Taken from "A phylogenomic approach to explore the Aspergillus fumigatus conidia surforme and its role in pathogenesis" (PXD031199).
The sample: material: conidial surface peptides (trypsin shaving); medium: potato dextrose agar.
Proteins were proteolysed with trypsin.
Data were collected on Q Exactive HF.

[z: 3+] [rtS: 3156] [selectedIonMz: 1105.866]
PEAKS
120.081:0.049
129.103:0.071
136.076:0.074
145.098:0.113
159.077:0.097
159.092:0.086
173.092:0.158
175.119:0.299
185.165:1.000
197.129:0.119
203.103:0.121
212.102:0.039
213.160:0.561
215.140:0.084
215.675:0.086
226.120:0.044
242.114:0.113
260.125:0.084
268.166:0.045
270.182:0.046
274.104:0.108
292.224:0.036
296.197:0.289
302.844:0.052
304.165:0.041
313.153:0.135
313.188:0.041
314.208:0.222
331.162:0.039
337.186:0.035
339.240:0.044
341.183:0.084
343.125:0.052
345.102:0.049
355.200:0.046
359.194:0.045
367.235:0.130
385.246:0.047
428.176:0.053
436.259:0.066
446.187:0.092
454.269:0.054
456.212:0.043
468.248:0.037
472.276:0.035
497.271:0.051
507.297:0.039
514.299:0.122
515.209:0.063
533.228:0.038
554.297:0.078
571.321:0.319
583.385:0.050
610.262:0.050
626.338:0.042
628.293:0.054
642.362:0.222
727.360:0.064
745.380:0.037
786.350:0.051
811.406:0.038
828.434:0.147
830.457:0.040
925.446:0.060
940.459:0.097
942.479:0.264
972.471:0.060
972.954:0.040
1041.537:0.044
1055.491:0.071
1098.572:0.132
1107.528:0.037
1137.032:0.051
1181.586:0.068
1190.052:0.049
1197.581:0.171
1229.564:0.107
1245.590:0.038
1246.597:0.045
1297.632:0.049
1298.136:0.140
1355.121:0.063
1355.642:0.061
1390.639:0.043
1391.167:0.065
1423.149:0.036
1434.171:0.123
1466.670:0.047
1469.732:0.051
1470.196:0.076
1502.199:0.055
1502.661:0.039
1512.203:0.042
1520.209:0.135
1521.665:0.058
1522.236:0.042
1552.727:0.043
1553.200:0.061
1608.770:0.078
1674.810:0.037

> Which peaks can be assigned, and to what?
145.098 -> internal TA-CO, 159.077 -> internal AS, 159.092 -> W immonium, 173.092 -> internal TA, 175.119 -> y1, 185.165 -> a2, 197.129 -> internal IT-H2O, 213.160 -> b2, 215.140 -> internal IT, 226.120 -> internal AGP, 242.114 -> internal TAS-H2O, 260.125 -> internal TAS, 268.166 -> internal GPI, 274.104 -> internal SAD, 296.197 -> b3-H2O, 304.165 -> y2, 314.208 -> b3, 331.162 -> internal TASA, 367.235 -> b4-H2O, 385.246 -> b4, 454.269 -> b5-H2O, 472.276 -> b5, 497.271 -> y4-NH3, 514.299 -> y4, 554.297 -> y5-NH3, 571.321 -> y5, 642.362 -> y6, 727.360 -> b8-H2O, 745.380 -> b8, 811.406 -> y7-NH3, 828.434 -> y7, 925.446 -> y8-NH3, 940.459 -> y17-CH4SO++, 942.479 -> y8, 972.471 -> y17++, 1041.537 -> y9, 1098.572 -> y10, 1197.581 -> y21-CH4SO++, 1229.564 -> y21++, 1245.590 -> y11, 1246.597 -> y11 iso1, 1355.642 -> b13-NH3, 1608.770 -> y29++

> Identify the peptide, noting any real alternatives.
VITASADSIWVNDRDANNQM(+15.99)GVNWAGPIER
Est. probability: 0.99

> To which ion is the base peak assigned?
For m/z 185.165, the assignment is a2: the first 2 residues (VI), charge 1+, minus CO.

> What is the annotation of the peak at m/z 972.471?
The peak at m/z 972.471 comes from y17++, that is, the last 17 residues (RDANNQMGVNWAGPIER), charge 2+.

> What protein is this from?
Glycosyl hydrolase, putative (AFUA_2G00680, Q4WIT8, Aspergillus fumigatus), residues 326 to 355.